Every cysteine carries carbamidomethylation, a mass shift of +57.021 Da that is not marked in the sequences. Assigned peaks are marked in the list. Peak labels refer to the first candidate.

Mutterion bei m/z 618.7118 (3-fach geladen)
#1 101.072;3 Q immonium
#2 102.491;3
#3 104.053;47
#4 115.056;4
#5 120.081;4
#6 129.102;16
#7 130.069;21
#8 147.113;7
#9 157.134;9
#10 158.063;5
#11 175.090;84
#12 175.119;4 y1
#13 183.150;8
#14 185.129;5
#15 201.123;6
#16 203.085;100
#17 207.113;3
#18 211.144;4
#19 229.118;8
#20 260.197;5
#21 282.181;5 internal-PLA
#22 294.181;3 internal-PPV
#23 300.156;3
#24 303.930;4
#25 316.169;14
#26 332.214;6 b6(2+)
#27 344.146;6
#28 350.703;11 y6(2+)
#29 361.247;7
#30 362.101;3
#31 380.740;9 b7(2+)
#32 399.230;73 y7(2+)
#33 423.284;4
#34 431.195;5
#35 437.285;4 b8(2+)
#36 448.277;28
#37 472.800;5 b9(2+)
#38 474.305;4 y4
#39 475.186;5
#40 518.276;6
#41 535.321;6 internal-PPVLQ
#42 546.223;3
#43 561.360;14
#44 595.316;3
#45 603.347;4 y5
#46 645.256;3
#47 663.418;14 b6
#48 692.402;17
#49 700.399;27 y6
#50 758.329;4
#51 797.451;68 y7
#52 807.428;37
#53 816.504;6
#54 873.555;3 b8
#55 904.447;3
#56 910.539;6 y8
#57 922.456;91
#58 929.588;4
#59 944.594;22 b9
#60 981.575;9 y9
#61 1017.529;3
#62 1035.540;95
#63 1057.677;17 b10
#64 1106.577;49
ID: KPPVLQPLALPPELSVR
Conf.: 0.99
Mods: none
Mass error: -0.2 ppm
Intensity explained: 29%
Bond coverage: 9 of 16
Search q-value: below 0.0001
Source protein: Phosphoribosylformylglycinamidine synthase (Pfas, Q5SUR0)
Residues: 645-661
Observed mass: 1853.114 Da
Probable second peptide in the scan: MALDDMISTLK (2+), giving y1 147.11, b2 203.09, y2 260.20, b3 316.17, y3 361.25, b4 431.20, y4 448.28, b5 546.22, y5 561.36, y6 692.40, y7 807.43, y8 922.46, y9 1035.54, y10 1106.58

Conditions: Derived from Mus musculus. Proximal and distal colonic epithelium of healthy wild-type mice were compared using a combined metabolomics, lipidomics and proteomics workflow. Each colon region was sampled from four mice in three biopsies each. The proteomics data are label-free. Sample details: genotype: wild type; health: healthy. The proteins were cleaved with trypsin. Measured on Q Exactive HF-X (HCD).